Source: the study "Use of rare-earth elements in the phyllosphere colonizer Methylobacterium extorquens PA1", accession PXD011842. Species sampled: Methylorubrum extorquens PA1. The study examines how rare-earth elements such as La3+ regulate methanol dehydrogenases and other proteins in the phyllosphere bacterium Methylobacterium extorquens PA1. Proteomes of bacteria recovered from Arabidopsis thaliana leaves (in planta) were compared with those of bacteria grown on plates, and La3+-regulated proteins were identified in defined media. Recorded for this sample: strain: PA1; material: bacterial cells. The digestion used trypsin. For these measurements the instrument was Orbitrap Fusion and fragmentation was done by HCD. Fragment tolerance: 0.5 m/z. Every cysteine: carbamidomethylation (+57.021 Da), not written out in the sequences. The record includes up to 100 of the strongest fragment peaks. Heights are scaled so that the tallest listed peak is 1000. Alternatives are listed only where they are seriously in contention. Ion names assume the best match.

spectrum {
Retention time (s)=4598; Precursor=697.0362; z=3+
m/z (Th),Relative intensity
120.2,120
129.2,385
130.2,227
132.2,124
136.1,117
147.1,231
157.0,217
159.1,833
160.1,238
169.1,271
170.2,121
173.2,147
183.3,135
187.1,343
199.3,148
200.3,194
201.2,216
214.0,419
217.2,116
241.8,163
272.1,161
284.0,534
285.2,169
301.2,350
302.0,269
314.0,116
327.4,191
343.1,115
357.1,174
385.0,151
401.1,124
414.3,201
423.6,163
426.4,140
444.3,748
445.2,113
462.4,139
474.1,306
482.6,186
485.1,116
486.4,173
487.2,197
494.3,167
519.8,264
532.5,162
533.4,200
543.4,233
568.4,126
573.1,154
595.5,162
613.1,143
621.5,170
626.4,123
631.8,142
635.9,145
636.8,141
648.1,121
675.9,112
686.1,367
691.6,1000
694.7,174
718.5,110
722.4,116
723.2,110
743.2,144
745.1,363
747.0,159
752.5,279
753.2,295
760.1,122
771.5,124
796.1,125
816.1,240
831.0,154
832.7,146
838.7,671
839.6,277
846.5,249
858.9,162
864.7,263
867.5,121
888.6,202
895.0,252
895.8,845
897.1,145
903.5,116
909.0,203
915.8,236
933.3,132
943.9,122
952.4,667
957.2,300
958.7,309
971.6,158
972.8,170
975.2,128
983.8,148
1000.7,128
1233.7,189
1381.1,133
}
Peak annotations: 120.2 immonium F, 129.2 y1-H2O, 147.1 y1, 159.1 immonium W, 284.0 b2-NH3, 301.2 b2, 414.3 b3, 444.3 y4, 445.2 y4 iso1, 543.4 y5, 621.5 y11++, 686.1 y12-H2O++, 752.5 y13++, 838.7 y15++, 867.5 y8-H2O, 895.0 y16++, 952.4 y17++, 1000.7 y9
Shortlist:
  WNLGDDFLKDTLKVPAEK, probability 99%
Mods: none
Molecular formula: C96H149N23O29
Theoretical neutral mass: 2088.0892 Da
Matched intensity: 28%
Backbone bonds with an ion: 9 of 17
Precursor neutral mass: 2088.087 Da
Stretches of unproven order: G4-D5, D6-F7, L8-K9, D10-K13, P15-E17